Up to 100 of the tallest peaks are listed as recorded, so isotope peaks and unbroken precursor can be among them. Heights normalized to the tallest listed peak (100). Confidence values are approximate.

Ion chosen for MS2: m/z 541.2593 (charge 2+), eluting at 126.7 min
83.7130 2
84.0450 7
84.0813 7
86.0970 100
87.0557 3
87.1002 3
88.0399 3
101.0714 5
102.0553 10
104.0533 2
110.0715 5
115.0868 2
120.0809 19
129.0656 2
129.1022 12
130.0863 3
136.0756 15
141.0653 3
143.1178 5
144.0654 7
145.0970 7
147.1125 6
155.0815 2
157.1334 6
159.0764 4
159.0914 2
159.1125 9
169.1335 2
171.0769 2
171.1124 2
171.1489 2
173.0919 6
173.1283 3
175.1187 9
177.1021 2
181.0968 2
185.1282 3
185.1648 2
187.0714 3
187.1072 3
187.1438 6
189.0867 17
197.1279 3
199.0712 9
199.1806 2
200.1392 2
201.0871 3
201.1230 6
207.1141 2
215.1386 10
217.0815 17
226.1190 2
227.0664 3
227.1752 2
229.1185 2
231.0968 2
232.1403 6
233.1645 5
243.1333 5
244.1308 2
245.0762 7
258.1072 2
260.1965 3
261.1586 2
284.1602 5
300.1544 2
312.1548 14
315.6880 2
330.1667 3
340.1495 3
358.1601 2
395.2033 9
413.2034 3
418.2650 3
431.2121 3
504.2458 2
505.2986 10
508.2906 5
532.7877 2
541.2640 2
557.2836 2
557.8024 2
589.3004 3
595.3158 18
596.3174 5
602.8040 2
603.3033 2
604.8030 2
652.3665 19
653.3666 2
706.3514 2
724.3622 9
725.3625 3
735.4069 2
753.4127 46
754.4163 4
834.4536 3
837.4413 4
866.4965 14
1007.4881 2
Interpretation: EDLESLYGR, 99%
Molecular formula: C46H72N12O18 | Calculated mass: 1080.5088 Da | Mass error: -4.3 ppm | Matched intensity: 39% | Backbone bonds with an ion: 7 of 8 | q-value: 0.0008 | Observed mass: 1080.504 Da | Order not fixed by the main ion series: E1-D2
Peaks accounted for:
84.0450  imm E-H2O
86.0970  imm L/I
87.1002  imm L/I 13C
88.0399  imm D
102.0553  a1
136.0756  imm Y
175.1187  y1
217.0815  a2
227.0664  b2-H2O
232.1403  y2
245.0762  b2
330.1667  a3
340.1495  b3-H2O
358.1601  b3
395.2033  y3
508.2906  y4
541.2640  precursor(2+)
595.3158  y5
596.3174  y5 13C
706.3514  y6-H2O
724.3622  y6
725.3625  y6 13C
837.4413  y7

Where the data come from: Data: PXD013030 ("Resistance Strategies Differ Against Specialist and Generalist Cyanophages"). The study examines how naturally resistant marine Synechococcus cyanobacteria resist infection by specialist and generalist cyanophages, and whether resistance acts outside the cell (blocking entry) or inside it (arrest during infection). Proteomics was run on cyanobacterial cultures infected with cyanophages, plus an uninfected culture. Experimental condition: organism: Synechococcus; treatment: cyanophage infection. The digestion used trypsin. MS instrument: Q Exactive | fragmentation: HCD.